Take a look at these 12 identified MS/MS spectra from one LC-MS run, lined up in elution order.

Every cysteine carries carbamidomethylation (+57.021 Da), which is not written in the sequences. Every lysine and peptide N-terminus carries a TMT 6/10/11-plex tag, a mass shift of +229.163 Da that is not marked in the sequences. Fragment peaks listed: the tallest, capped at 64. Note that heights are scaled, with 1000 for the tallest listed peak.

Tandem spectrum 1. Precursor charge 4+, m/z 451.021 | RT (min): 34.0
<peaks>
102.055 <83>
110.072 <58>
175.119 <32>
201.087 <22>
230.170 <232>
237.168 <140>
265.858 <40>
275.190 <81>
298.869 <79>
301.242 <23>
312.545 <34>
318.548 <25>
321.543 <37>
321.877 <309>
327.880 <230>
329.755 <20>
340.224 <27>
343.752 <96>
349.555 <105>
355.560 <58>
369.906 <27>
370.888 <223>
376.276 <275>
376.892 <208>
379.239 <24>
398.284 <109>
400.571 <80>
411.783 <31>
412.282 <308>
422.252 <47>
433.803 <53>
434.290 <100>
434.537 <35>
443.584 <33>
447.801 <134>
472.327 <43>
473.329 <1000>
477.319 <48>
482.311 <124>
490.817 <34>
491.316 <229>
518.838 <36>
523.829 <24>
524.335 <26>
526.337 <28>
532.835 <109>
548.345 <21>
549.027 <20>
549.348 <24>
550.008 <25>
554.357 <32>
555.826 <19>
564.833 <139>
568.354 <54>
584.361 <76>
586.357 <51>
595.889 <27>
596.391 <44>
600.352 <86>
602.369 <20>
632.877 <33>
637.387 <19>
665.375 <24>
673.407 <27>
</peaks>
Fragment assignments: 376.276 y1 | 473.329 y2 | 237.168 y2++ | 602.369 y3 | 673.407 y4 | 343.752 b2++ | 412.282 b3++ | 275.190 b3+++ | 447.801 b4++ | 298.869 b4+++ | 491.316 b5++ | 327.880 b5+++ | 564.833 b6++ | 376.892 b6+++ | 600.352 b7++ | 400.571 b7+++ | 443.584 b8+++ | 584.361 y3-H2O | 482.311 b5-H2O++ | 555.826 b6-H2O++ | 301.242 a1 | 201.087 int AE | 102.055 imm(E) | 110.072 imm(H) | 230.170 whole tag
Suggested sequence: VKHASM(ox)AEPK
Estimated probability: 0.99
Alternative assignments: none close
Neutral mass: 1800.055 Da | Order not fixed by the main ion series: V1-K2

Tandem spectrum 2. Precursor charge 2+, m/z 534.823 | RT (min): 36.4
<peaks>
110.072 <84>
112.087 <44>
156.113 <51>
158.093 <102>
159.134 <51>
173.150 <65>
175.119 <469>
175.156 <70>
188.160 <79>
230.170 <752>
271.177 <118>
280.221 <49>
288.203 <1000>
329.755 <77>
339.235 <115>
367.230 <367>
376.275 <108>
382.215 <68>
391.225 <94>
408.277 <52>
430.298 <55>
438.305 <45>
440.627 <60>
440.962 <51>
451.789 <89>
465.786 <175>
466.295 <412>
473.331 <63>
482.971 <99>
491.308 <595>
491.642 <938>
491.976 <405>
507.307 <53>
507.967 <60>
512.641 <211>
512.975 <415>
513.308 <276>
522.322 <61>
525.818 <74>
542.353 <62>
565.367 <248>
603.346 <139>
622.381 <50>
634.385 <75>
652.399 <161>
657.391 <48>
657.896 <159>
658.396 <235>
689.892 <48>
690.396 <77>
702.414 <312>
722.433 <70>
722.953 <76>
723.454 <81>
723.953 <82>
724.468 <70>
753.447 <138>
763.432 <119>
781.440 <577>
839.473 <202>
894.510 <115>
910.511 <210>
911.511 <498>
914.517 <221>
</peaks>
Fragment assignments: 175.119 y1 | 288.203 y2 | 603.346 y5 | 702.414 y6 | 367.230 b1 | 466.295 b2 | 565.367 b3 | 652.399 b4 | 781.440 b5 | 391.225 b5++ | 158.093 y1-NH3 | 271.177 y2-NH3 | 634.385 b4-H2O | 763.432 b5-H2O | 382.215 b5-H2O++ | 339.235 a1 | 438.305 a2 | 753.447 a5 | 525.818 prec-H2O++ | 110.072 imm(H) | 112.087 imm(R-NH3) | 230.170 whole tag
Suggested sequence: HVVSEIR
Estimated probability: 0.98
Alternative assignments: none close
Neutral mass: 1067.631 Da | Order not fixed by the main ion series: none

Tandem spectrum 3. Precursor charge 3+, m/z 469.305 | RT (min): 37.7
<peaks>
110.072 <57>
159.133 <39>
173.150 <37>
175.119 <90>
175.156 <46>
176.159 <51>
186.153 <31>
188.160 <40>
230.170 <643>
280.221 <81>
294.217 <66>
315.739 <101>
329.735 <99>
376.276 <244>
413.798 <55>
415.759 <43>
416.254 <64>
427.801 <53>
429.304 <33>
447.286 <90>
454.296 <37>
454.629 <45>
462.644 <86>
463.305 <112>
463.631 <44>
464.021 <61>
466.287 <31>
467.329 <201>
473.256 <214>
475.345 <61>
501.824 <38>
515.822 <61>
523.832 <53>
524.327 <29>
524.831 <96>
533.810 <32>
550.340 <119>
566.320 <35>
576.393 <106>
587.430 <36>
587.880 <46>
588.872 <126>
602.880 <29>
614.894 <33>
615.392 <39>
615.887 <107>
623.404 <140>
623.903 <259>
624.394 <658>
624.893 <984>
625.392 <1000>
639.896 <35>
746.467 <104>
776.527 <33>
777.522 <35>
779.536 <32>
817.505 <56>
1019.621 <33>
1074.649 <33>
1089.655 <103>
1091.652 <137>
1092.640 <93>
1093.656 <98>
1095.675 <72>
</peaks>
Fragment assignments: 376.276 y1 | 475.345 y2 | 576.393 y3 | 467.329 y4++ | 473.256 b3 | 415.759 b4++ | 466.287 b5++ | 515.822 b6++ | 463.305 prec-H2O+++ | 463.631 prec-NH3+++ | 230.170 whole tag
Suggested sequence: GADKTVK
Estimated probability: 0.90
Alternative assignments: none close
Neutral mass: 1404.893 Da | Order not fixed by the main ion series: G1-D3

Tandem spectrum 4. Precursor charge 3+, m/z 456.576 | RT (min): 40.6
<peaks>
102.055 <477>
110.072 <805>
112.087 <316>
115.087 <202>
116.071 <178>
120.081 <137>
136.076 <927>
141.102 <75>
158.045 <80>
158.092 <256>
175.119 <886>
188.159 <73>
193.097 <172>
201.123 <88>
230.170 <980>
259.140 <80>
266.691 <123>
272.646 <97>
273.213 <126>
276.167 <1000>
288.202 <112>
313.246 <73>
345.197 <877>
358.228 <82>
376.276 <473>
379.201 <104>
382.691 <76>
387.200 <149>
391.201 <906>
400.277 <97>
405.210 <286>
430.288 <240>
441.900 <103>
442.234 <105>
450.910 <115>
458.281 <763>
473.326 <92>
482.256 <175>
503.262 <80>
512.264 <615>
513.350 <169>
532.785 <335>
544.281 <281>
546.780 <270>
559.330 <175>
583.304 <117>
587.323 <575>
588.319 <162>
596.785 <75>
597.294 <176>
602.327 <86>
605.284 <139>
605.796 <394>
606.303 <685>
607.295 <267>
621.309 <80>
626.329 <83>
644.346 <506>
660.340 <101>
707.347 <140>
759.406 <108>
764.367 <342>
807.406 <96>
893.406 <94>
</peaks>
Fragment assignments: 175.119 y1 | 276.167 y2 | 405.210 y3 | 391.201 y6++ | 512.264 y8++ | 345.197 b1 | 458.281 b2 | 587.323 b3 | 644.346 b4 | 807.406 b5 | 482.256 b6++ | 546.780 b7++ | 158.092 y1-NH3 | 259.140 y2-NH3 | 387.200 y3-H2O | 544.281 y4-NH3 | 272.646 y4-NH3++ | 707.347 y5-NH3 | 764.367 y6-NH3 | 382.691 y6-NH3++ | 893.406 y7-NH3 | 503.262 y8-H2O++ | 626.329 b4-H2O | 430.288 a2 | 559.330 a3 | 102.055 imm(E) | 112.087 imm(R-NH3) | 136.076 imm(Y) | 230.170 whole tag
Suggested sequence: DLEGYRETR
Estimated probability: 0.99
Alternative assignments: none close
Neutral mass: 1366.706 Da | Order not fixed by the main ion series: none

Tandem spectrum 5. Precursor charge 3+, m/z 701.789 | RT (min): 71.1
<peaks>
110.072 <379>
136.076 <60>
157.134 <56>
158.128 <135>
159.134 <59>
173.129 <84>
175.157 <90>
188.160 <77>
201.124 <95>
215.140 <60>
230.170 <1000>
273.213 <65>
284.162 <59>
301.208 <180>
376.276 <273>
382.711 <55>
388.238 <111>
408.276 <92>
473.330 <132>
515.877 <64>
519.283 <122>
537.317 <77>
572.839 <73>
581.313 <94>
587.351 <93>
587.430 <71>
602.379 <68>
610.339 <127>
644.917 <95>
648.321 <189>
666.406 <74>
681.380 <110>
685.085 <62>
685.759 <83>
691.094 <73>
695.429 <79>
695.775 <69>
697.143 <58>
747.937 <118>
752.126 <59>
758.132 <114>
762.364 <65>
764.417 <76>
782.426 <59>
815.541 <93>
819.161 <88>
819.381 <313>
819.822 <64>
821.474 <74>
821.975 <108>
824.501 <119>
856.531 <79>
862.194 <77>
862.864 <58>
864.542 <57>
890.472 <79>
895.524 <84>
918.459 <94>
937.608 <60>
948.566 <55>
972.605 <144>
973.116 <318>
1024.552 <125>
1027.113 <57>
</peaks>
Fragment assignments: 376.276 y1 | 515.877 y5++ | 644.917 y7++ | 587.430 b1 | 815.541 b3 | 408.276 b3++ | 537.317 b5++ | 572.839 b6++ | 864.542 b9++ | 230.170 whole tag
Suggested sequence: KLDEEALLKK
Estimated probability: 0.90
Alternative assignments: none close
Neutral mass: 2102.345 Da | Order not fixed by the main ion series: L2-D3, L7-K9

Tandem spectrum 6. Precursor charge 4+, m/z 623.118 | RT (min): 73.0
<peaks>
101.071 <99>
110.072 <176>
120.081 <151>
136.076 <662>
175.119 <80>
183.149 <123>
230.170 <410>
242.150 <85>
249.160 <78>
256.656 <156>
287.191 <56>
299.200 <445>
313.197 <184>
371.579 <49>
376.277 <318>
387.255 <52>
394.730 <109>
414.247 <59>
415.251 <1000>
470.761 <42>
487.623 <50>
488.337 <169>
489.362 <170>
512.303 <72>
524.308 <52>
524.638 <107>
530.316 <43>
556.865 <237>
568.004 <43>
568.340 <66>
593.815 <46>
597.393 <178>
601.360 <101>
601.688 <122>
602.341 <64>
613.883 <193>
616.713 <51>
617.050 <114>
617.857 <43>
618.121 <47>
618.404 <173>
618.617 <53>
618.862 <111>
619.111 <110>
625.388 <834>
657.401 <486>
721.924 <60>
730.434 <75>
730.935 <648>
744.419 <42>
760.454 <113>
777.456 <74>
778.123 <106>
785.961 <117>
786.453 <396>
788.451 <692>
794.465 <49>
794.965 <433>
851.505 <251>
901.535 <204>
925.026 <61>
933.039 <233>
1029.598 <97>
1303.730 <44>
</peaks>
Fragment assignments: 376.277 y1 | 489.362 y2 | 618.404 y3 | 488.337 y4++ | 556.865 y5++ | 371.579 y5+++ | 613.883 y6++ | 657.401 y7++ | 730.935 y8++ | 487.623 y8+++ | 794.965 y9++ | 530.316 y9+++ | 851.505 y10++ | 568.004 y10+++ | 933.039 y11++ | 287.191 b1 | 415.251 b2 | 512.303 b3 | 625.388 b4 | 788.451 b5 | 901.535 b6 | 1029.598 b7 | 721.924 y8-H2O++ | 785.961 y9-H2O++ | 786.453 y9-NH3++ | 387.255 a2 | 597.393 a4 | 760.454 a5 | 618.617 prec-H2O++++ | 618.862 prec-NH3++++ | 242.150 int IQ | 101.071 imm(Q) | 110.072 imm(H) | 120.081 imm(F) | 136.076 imm(Y) | 230.170 whole tag | 568.340 y10+++ 13C | 619.111 prec-NH3++++ 13C
Suggested sequence: GQPIYIQFSNHKELK
Estimated probability: 0.99
Alternative assignments: none close
Neutral mass: 2488.443 Da | Order not fixed by the main ion series: none

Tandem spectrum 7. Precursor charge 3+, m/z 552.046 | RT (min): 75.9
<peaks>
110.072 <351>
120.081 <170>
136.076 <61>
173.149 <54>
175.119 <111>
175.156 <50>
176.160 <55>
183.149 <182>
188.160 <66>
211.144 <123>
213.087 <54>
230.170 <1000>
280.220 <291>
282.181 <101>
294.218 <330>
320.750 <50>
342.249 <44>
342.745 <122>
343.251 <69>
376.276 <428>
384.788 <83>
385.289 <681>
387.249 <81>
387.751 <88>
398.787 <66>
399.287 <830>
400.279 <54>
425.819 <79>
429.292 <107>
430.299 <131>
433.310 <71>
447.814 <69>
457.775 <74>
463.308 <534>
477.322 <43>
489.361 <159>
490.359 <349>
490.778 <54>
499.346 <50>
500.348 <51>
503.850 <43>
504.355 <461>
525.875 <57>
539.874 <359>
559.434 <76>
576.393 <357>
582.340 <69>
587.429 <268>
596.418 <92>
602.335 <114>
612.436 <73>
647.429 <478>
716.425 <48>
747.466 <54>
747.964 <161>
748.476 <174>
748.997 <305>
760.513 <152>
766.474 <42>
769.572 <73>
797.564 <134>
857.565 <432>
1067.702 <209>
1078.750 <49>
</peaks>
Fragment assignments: 376.276 y1 | 463.308 y2 | 576.393 y3 | 647.429 y4 | 760.513 y5 | 857.565 y6 | 1067.702 y8 | 587.429 b1 | 294.218 b1++ | 342.745 b2++ | 797.564 b3 | 399.287 b3++ | 447.814 b4++ | 504.355 b5++ | 1078.750 b6 | 539.874 b6++ | 596.418 b7++ | 559.434 a1 | 769.572 a3 | 183.149 int PL-CO | 211.144 int PL | 282.181 int PLA | 230.170 whole tag
Suggested sequence: KPLPLALSK
Estimated probability: 0.99
Alternative assignments: none close
Neutral mass: 1653.116 Da | Order not fixed by the main ion series: none

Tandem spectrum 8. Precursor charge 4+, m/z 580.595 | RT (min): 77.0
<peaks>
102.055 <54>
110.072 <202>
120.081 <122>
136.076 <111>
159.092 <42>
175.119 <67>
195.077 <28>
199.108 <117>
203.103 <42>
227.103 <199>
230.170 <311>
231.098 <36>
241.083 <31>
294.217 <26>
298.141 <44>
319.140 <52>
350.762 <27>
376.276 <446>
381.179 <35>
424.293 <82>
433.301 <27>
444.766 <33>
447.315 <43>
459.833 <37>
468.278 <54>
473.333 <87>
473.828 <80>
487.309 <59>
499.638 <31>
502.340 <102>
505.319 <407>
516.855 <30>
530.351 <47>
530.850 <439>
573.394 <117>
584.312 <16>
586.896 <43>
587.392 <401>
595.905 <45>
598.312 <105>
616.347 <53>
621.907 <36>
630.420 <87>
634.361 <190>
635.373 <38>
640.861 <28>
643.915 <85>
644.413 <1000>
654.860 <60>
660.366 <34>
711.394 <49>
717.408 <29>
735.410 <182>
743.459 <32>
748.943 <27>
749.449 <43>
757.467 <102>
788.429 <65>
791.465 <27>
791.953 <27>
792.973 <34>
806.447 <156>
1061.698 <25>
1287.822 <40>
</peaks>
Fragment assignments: 376.276 y1 | 505.319 y2 | 634.361 y3 | 735.410 y4 | 806.447 y5 | 294.217 b1++ | 350.762 b2++ | 424.293 b3++ | 473.828 b4++ | 502.340 b5++ | 530.850 b6++ | 587.392 b7++ | 1287.822 b8 | 644.413 b8++ | 757.467 b10++ | 792.973 b11++ | 487.309 y2-H2O | 616.347 y3-H2O | 788.429 y5-H2O | 748.943 b10-NH3++ | 199.108 int PE-CO | 203.103 int TE-CO | 227.103 int PE | 231.098 int TE | 298.141 int PEA | 102.055 imm(E) | 120.081 imm(F) | 230.170 whole tag | 749.449 b10-NH3++ 13C
Suggested sequence: KIFVGGLNPEATEEK
Estimated probability: 0.99
Alternative assignments: none close
Neutral mass: 2318.351 Da | Order not fixed by the main ion series: P9-E10

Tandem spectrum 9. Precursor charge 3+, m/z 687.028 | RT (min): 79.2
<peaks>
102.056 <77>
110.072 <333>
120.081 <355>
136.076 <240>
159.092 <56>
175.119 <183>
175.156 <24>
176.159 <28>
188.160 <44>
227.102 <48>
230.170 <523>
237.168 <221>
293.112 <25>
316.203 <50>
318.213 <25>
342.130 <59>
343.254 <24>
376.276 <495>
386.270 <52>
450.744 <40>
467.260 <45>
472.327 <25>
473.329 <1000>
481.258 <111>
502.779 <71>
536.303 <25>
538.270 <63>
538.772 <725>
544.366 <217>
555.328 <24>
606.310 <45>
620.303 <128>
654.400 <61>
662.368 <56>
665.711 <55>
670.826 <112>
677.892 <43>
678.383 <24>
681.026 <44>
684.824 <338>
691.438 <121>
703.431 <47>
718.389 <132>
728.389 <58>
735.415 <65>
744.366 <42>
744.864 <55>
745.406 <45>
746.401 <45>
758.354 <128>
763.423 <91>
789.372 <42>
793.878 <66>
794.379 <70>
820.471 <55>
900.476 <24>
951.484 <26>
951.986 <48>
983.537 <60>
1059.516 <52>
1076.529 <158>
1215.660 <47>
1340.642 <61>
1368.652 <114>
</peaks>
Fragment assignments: 376.276 y1 | 473.329 y2 | 237.168 y2++ | 544.366 y3 | 691.438 y4 | 820.471 y5 | 983.537 y6 | 744.366 y10++ | 386.270 b1 | 735.415 b3 | 481.258 b5++ | 1076.529 b6 | 538.772 b6++ | 620.303 b7++ | 1368.652 b8 | 684.824 b8++ | 758.354 b9++ | 793.878 b10++ | 555.328 b2-NH3 | 718.389 b3-NH3 | 1059.516 b6-NH3 | 1340.642 a8 | 681.026 prec-H2O+++ | 227.102 int PE | 293.112 int YE | 342.130 int PED | 102.056 imm(E) | 120.081 imm(F) | 136.076 imm(Y) | 159.092 imm(W) | 230.170 whole tag | 744.864 y10++ 13C | 794.379 b10++ 13C
Suggested sequence: RWYPEDYEFAPK
Estimated probability: 0.99
Alternative assignments: none close
Neutral mass: 2058.062 Da | Order not fixed by the main ion series: P4-E5

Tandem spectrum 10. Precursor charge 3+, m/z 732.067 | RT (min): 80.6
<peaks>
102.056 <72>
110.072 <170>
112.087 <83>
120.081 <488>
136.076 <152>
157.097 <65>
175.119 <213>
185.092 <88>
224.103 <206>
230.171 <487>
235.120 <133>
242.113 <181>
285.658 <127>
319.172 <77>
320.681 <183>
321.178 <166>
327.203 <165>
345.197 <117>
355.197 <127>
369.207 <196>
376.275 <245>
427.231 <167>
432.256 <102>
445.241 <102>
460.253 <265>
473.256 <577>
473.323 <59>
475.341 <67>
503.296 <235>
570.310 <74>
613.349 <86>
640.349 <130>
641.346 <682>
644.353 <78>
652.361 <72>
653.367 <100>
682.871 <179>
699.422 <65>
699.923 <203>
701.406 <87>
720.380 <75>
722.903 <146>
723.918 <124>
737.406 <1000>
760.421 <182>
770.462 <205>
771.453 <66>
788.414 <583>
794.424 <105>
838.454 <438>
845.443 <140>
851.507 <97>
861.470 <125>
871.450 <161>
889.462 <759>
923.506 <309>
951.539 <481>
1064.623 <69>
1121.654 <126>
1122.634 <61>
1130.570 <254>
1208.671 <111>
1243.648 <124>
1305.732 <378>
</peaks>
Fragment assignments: 175.119 y1 | 319.172 y3 | 432.256 y4 | 503.296 y5 | 640.349 y6 | 320.681 y6++ | 737.406 y7 | 369.207 y7++ | 838.454 y8 | 951.539 y9 | 1064.623 y10 | 1208.671 y12 | 1305.732 y13 | 653.367 y13++ | 861.470 y17++ | 345.197 b1 | 473.256 b2 | 570.310 b3 | 641.346 b4 | 788.414 b5 | 889.462 b6 | 1130.570 b9 | 1243.648 b10 | 720.380 y7-NH3 | 871.450 b6-H2O | 613.349 a4 | 760.421 a5 | 157.097 int PS-CO | 185.092 int PS | 224.103 int PSG-H2O | 235.120 int PH | 242.113 int PSG | 355.197 int PSGI | 110.072 imm(H) | 112.087 imm(R-NH3) | 120.081 imm(F) | 230.171 whole tag
Suggested sequence: DQPAFTPSGILTPHALGSR
Estimated probability: 0.99
Alternative assignments: none close
Neutral mass: 2193.179 Da | Order not fixed by the main ion series: S8-G9, G17-S18

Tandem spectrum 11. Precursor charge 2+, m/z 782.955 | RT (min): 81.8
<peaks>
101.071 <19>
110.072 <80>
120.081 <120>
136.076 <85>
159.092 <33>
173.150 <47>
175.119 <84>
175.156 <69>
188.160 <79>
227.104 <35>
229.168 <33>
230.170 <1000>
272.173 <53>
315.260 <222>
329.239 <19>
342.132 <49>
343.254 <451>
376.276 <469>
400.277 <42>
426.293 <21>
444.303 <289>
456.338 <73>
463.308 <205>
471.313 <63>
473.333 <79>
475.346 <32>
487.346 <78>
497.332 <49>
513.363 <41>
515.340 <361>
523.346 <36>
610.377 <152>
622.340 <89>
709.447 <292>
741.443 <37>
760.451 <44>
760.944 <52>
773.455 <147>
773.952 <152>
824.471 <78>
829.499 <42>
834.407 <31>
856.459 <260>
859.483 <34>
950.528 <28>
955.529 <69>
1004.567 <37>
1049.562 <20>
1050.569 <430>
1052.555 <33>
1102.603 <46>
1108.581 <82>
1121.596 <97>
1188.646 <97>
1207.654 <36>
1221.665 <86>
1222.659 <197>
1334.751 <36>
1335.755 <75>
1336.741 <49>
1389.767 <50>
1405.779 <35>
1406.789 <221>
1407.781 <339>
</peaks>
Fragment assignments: 376.276 y1 | 463.308 y2 | 610.377 y3 | 709.447 y4 | 824.471 y5 | 1050.569 y7 | 1121.596 y8 | 1222.659 y9 | 343.254 b1 | 444.303 b2 | 515.340 b3 | 741.443 b5 | 856.459 b6 | 955.529 b7 | 1102.603 b8 | 426.293 b2-H2O | 497.332 b3-H2O | 315.260 a1 | 487.346 a3 | 773.952 prec-H2O++ | 227.104 int PE | 342.132 int PED | 120.081 imm(F) | 230.170 whole tag
Suggested sequence: LTAPEDVFSK
Estimated probability: 0.99
Alternative assignments: none close
Neutral mass: 1563.895 Da | Order not fixed by the main ion series: P4-E5

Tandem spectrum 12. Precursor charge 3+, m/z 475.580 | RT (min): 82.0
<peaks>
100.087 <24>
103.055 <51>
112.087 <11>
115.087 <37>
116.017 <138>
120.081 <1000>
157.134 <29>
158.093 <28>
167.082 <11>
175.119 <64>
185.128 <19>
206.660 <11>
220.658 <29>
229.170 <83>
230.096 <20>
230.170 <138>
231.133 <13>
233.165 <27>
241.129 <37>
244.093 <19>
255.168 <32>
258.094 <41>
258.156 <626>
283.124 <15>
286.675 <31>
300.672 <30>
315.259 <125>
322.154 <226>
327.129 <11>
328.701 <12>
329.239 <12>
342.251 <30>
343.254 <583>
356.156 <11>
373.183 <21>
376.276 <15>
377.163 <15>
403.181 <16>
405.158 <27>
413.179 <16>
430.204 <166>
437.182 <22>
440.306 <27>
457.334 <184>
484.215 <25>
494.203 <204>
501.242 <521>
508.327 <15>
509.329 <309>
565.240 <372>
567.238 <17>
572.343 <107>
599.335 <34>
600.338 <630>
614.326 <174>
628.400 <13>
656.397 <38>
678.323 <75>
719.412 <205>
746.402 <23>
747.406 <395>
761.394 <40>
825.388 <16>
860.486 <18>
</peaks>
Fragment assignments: 175.119 y1 | 322.154 y2 | 437.182 y3 | 494.203 y4 | 565.240 y5 | 283.124 y5++ | 678.323 y6 | 825.388 y7 | 343.254 b1 | 440.306 b2 | 600.338 b3 | 747.406 b4 | 860.486 b5 | 158.093 y1-NH3 | 258.156 y2-CH4SO | 373.183 y3-CH4SO | 430.204 y4-CH4SO | 501.242 y5-CH4SO | 614.326 y6-CH4SO | 761.394 y7-CH4SO | 484.215 y8-H2O++ | 315.259 a1 | 572.343 a3 | 719.412 a4 | 157.134 int LA-CO | 185.128 int LA | 244.093 int AGD | 405.158 int PCF | 112.087 imm(R-NH3) | 120.081 imm(F) | 230.170 whole tag
Suggested sequence: IPCFLAGDM(ox)R
Estimated probability: 0.99
Alternative assignments: none close
Neutral mass: 1423.718 Da | Order not fixed by the main ion series: none

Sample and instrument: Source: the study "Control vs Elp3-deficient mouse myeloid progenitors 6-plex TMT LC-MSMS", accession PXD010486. This sample is of Mus musculus origin. The study asks how loss of the tRNA-modifying Elongator subunit Elp3 changes the proteome of mouse bone marrow myeloid progenitors. Three pooled control (Elp3fl/fl) and three Elp3-deficient (Elp3fl/fl vav-iCre) samples were labelled with TMT 6-plex, combined and analysed together. FACS-sorted Lin- Sca1- Kit+ cells; RIPA lysis, methanol-chloroform precipitation, TCEP/iodoacetamide, trypsin; TMT 6-plex labelling, offline C18 reversed-phase fractionation into 10 pools; nanoLC C18, Q Exactive Plus, top-20 DDA HCD. Sample conditions: material: bone marrow myeloid progenitor cells (Lineage- Sca1- Kit+); genotypes mixed: control (Elp3 floxed) and Elp3-deficient (Elp3 floxed vav-iCre), 3 each. enzyme=trypsin.